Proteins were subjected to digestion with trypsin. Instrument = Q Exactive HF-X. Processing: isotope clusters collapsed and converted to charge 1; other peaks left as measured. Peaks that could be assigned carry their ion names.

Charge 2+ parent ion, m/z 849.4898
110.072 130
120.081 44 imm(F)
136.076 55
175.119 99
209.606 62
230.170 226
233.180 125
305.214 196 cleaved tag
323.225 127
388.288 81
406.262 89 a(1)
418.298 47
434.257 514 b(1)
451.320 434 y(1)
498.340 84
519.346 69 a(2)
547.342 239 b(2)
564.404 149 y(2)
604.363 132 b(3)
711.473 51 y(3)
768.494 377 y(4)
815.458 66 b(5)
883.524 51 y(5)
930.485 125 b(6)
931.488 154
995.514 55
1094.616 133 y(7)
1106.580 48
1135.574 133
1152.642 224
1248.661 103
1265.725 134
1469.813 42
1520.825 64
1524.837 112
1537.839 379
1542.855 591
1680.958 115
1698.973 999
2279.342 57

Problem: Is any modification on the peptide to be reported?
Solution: Yes, this peptide carries a TMTpro tag on the N-terminus and a TMTpro tag on K10.

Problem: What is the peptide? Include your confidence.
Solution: (+304.21)-EIGPNDGFLK(+304.21), 99%